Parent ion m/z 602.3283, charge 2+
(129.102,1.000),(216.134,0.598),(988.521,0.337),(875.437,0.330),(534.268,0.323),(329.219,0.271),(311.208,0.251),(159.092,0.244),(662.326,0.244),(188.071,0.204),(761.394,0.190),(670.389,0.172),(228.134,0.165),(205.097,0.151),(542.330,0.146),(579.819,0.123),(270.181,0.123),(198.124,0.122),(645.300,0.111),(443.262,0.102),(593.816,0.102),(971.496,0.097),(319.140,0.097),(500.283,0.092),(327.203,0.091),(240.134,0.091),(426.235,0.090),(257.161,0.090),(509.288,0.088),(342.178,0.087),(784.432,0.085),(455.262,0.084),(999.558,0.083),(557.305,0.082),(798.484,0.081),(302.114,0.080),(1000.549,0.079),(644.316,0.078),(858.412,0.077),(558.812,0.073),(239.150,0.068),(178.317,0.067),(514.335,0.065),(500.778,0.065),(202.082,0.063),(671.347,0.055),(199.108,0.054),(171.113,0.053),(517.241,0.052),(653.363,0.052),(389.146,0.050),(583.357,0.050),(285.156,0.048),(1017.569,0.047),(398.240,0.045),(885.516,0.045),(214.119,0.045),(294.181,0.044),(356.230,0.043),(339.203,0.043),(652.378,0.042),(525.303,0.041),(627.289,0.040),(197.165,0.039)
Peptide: SKLNVQKSNW
Reliability: 0.99
Could also be: none close
Modified residues: none; Theoretical neutral mass: 1202.6408 Da; Precursor error: +1.1 ppm; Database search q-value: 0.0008; Observed mass: 1202.642 Da
Ions assigned:
immonium W: 159.09
b2-H2O: 198.12
b2-NH3: 199.11
int(SN): 202.08
y1: 205.10
int(NV): 214.12
b2: 216.13
int(LN): 228.13
int(QK): 257.16
y2-NH3: 302.11
b3-H2O: 311.21
y2: 319.14
int(LNV): 327.20
b3: 329.22
int(NVQ): 342.18
int(KLN): 356.23
y3-NH3: 389.15
b4-NH3: 426.24
b4: 443.26
int(LNVQ): 455.26
b9 2+: 500.28
a5: 514.34
y4-NH3: 517.24
b5-NH3: 525.30
y4: 534.27
b5: 542.33
y9 2+: 558.81
p-NH3 2+: 593.82
y5-H2O: 644.32
y5-NH3: 645.30
b6-H2O: 652.38
b6-NH3: 653.36
y5: 662.33
b6: 670.39
y6: 761.39
b7: 798.48
y7-NH3: 858.41
y7: 875.44
b8: 885.52
y8-NH3: 971.50
y8: 988.52
b9: 999.56

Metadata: Taxonomy: Homo sapiens. The sample: method: Orbitrap Fusion Lumos, chymotrypsin digest, EThcD. The proteins had been digested by chymotrypsin. The data were collected using HCD fragmentation.